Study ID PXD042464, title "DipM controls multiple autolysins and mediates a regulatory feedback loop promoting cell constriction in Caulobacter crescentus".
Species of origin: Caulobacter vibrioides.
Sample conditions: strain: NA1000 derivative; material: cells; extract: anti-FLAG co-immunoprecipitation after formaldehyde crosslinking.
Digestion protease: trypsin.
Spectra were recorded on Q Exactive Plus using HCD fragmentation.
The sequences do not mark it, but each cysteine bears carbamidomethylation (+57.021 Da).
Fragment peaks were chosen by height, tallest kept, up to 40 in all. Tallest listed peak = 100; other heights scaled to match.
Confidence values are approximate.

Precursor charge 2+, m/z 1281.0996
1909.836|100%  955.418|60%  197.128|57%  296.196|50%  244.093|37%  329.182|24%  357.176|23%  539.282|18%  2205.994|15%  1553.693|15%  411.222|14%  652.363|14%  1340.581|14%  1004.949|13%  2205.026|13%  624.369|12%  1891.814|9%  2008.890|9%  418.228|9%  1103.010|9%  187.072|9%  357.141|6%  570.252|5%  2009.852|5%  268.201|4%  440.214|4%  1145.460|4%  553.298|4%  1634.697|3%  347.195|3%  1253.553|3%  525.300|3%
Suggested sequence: DAGIPVVPGSDGGVSTEEEAFEAAEK
Reliability: 90%
Close rivals: none found
Formula: C109H169N27O44
Error: +1.2 ppm
Matched intensity: 87%
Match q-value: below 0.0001
Protein match: Biotin carboxylase (CCNA_01961, A0A0H3CAS3)
Location: 125-150
Order taken from the database: D1-A2, P5-V6, P8-D11, G12-V14, T16-E22, A24-K26
Matched peaks: 187.07 -> b2, 197.13 -> int. PV, 244.09 -> b3, 296.20 -> int. PVV, 329.18 -> y3-H2O, 347.20 -> y3, 357.14 -> int. PGSD, 357.18 -> b4, 418.23 -> y4, 525.30 -> a6, 553.30 -> b6, 624.37 -> a7, 652.36 -> b7, 955.42 -> y19^2+, 1004.95 -> y20^2+, 1103.01 -> y22^2+, 1253.55 -> y11, 1340.58 -> y12, 1553.69 -> y15, 1891.81 -> y19-H2O, 1909.84 -> y19, 2008.89 -> y20, 2205.03 -> y22